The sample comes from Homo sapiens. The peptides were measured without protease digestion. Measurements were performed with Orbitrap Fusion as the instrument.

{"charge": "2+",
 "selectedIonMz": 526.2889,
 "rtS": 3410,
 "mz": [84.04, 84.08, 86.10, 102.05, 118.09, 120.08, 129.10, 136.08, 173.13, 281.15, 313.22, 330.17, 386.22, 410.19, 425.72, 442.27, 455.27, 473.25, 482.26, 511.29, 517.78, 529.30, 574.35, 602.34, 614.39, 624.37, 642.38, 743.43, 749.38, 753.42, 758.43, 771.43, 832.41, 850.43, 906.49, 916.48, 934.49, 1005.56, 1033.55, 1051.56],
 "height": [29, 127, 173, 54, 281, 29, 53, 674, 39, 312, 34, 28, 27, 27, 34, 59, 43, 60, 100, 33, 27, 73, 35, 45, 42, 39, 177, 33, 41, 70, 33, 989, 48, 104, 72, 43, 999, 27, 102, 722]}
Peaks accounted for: [(118.09, "y1 +V"), (281.15, "y2 +Y"), (410.19, "y3 +E"), (313.22, "b3 +KAL"), (442.27, "b4 +E"), (529.30, "b5 +S"), (642.38, "b6 +I"), (771.43, "b7 +E"), (386.22, "b7^2"), (934.49, "b8 +Y"), (511.29, "b5-18"), (624.37, "b6-18"), (753.42, "b7-18"), (916.48, "b8-18"), (614.39, "a6"), (743.43, "a7"), (906.49, "a8"), (517.78, "precursor-17^2"), (330.17, "internal LES"), (84.04, "Imm-E-18"), (84.08, "Imm-K-17"), (86.10, "Imm-L/I"), (102.05, "Imm-E"), (136.08, "Imm-Y")]
Interpretation: KALESIEYV (confidence 99%)
Chemical formula: C48H78N10O16
Share of listed intensity explained: 74%
Bonds covered: 6 of 8
Organism: Homo sapiens
Measured neutral mass: 1050.563 Da
Apparently also in the isolation window: RLGQFM[Oxidation]TLA (2+, m/z 526.78): b4 455.27, b5 602.34, b6 749.38, b7 850.43